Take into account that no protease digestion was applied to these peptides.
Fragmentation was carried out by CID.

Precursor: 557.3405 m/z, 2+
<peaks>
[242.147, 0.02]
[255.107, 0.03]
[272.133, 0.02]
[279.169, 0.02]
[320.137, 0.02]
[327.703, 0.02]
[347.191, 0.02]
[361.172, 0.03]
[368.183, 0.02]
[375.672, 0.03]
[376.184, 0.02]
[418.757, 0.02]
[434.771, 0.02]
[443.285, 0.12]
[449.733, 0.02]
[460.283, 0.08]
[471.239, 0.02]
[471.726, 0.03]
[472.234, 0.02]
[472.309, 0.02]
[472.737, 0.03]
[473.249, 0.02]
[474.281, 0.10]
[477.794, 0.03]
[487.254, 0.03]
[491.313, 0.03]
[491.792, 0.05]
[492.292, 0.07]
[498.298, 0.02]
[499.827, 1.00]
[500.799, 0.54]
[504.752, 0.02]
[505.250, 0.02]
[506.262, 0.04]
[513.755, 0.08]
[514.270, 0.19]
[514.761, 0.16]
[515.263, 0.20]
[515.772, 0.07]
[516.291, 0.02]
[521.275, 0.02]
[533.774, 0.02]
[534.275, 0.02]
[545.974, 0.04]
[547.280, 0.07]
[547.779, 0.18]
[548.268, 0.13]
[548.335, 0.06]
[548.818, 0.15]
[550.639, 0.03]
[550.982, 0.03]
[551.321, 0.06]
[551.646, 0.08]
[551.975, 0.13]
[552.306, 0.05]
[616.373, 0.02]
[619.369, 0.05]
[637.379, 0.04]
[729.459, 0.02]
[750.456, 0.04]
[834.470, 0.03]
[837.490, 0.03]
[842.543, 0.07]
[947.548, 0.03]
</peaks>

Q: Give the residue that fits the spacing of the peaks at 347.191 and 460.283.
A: gap=113.092; residue=leucine or isoleucine (L/I); residue mass=113.084

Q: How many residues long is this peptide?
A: Its length is 9 residues.

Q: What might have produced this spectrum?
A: DRLLRISQL
Probability: 99%
Other possibilities: nothing close

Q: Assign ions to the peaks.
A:
y3	347.19
y4	460.28
y5	616.37
y6	729.46
y7	842.54
y8++	499.83
b2	272.13
b4	498.30
b5++	327.70
b8++	491.79
y2-H2O	242.15
y8-NH3++	491.31
b2-NH3	255.11
b5-NH3	637.38
b6-NH3	750.46
b7-NH3	837.49
b7-H2O++	418.76
p-H2O++	548.34
p-NH3++	548.82

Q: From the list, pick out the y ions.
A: y3, y4, y5, y6, y7 and y8.

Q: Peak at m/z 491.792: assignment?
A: mz=491.792; ion=b8++; description=the first 8 residues (DRLLRISQ), charge 2+